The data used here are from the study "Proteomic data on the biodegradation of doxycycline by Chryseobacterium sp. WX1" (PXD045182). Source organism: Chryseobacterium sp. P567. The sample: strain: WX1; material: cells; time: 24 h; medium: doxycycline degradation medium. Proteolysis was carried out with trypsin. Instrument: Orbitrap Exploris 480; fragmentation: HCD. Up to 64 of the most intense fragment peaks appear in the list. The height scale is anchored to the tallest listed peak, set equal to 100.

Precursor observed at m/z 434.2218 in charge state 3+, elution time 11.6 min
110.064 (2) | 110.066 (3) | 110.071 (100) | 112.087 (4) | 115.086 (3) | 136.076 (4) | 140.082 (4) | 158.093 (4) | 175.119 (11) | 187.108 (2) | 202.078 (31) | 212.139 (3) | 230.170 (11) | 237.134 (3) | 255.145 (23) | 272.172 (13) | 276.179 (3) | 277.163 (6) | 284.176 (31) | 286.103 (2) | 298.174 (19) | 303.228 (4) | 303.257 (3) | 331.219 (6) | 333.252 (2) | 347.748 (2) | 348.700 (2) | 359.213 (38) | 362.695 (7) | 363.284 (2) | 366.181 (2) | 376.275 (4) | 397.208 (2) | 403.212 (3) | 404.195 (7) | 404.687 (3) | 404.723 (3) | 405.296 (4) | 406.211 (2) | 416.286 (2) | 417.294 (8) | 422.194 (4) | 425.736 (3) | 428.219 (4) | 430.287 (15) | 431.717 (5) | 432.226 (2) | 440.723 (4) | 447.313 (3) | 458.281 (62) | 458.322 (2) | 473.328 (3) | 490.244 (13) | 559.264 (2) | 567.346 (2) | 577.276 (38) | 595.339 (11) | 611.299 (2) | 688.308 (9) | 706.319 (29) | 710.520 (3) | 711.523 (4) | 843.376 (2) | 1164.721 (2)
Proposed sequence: [+229.1629]-EVHESSMPR
Confidence: 0.99
Chemical formula: C51[13C]4H90N15[15N]O18S; Calculated monoisotopic mass: 1299.6444 Da; Explained intensity: 72%; Bond coverage: 8 of 8; Specificity: one end was not made by the enzyme; Residues whose order the peaks leave open: none
Ions assigned:
110.071 → imm(H)
458.281 → b2
577.276 → y5
359.213 → b1
706.319 → y6
255.145 → y2-17
298.174 → b3^2
430.287 → a2
490.244 → y4
272.172 → y2
230.170 → intact tag
175.119 → y1
595.339 → b3
688.308 → y6-18
362.695 → b4^2
331.219 → a1
158.093 → y1-17
422.194 → y7^2
440.723 → b6-18^2
112.087 → imm(R-17)
428.219 → parent-18^3
403.212 → y3
237.134 → int VH
559.264 → y5-18
406.211 → b5^2
843.376 → y7
567.346 → a3
397.208 → b5-18^2